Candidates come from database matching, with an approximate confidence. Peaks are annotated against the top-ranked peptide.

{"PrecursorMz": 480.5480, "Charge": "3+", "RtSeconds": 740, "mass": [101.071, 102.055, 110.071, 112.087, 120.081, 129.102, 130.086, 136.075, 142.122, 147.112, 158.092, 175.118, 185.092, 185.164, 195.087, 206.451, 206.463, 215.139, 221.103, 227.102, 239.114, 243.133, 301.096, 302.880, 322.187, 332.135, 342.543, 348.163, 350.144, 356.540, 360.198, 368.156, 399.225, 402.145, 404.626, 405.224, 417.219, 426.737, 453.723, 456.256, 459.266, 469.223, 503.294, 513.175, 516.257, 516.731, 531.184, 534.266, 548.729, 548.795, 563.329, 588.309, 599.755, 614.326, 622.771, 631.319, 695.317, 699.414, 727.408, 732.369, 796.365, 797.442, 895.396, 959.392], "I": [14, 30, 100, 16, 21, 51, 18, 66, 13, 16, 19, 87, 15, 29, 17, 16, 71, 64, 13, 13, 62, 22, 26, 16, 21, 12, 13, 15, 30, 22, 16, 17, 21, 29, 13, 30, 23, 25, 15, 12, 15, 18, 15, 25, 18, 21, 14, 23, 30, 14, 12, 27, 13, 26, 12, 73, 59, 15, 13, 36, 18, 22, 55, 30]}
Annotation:
y1 175.118
y2 322.187
y3 469.223
y5 695.317
y5^2 348.163
y6 796.365
y7 959.392
y8^2 548.729
b2 243.133
y1-17 158.092
y3-64 405.224
y4-64 534.266
y5-64 631.319
y6-64 732.369
y7-64 895.396
y8-64^2 516.731
a2 215.139
internal ETH-18 350.144
internal ETH 368.156
internal THM(+31.99) 402.145
internal ETHM(+31.99) 531.184
Imm-E 102.055
Imm-H 110.071
Imm-R-17 112.087
Imm-F 120.081
Potential peptides:
* LETHM(+31.99)TPEM(+15.99)FR, probability 90%
Chemical formula: C60H94N16O21S2; Calculated mass: 1438.6221 Da; Precursor error: +0.1 ppm; Intensity explained: 51%; Cleavages seen: 8 of 10; Organism: Mus musculus; Observed mass: 1438.622 Da; Order not shown by the fragments: L1-E2, P7-E8

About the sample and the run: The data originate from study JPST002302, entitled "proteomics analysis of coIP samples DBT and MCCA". The material is from Mus musculus. Experimental condition: treatment: IgG control pull-down. Digestion protease: trypsin. MS/MS on Q Exactive, fragmentation by HCD.